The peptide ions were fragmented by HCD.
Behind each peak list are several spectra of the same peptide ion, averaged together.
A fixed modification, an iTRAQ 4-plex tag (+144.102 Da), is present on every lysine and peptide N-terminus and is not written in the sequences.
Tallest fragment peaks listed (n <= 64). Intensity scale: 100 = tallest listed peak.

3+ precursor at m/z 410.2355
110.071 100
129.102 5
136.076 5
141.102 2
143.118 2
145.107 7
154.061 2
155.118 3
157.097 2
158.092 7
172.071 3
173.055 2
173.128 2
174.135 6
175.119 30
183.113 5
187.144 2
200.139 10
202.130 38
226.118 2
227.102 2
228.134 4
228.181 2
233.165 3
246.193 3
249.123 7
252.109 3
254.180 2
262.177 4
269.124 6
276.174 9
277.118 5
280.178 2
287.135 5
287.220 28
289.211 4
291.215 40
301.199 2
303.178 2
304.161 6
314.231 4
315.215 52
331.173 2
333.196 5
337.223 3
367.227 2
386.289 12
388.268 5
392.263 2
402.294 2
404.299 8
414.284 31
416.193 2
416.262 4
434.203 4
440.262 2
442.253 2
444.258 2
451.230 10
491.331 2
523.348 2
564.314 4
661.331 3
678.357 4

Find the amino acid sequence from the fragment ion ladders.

The precursor ion (m/z 410.2355, charge 3+) has a neutral mass of 1227.685 Da.

y series from the C-terminal end, starting value H2O + H+ (19.018):
y1 175.119: +156.101 = R
y2 304.161: +129.042 = E
y3 451.230: +147.069 = F
y4 564.314: +113.084 = L/I
y5 678.357: +114.043 = N
The last y ion falls 550.33 short of MH+, which corresponds to a gap, not read here

b fragments, read from the N-terminus, starting with one proton (1.007):
b1 202.130: +201.123 = G with the terminal +144.10
b2 315.215: +113.085 = L/I
b3 414.284: +99.069 = V

Given the precursor mass, the b ion at 414.284 and the y ion at 678.357 break bonds that are 137.06 apart: H

Result: GIVHNIFER, 1227.685 Da (calculated). Caveat: nothing in these steps tells L from I.

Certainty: 99%
Fragment ions: Imm-H at 110.071, cleaved tag at 145.107, y1-NH3 at 158.092, a1 at 174.135, y1 at 175.119, int NI-CO at 200.139, b1 at 202.130, y3++ at 226.118, int NI at 228.134, int FE-CO at 249.123, int HN at 252.109, b4++ at 276.174, int FE at 277.118, y2-NH3 at 287.135, a2 at 287.220, y2 at 304.161, b2 at 315.215, y5-NH3++ at 331.173, b5++ at 333.196, a3 at 386.289, b3 at 414.284, y3-NH3 at 434.203, y3 at 451.230, y4 at 564.314, y5-NH3 at 661.331, y5 at 678.357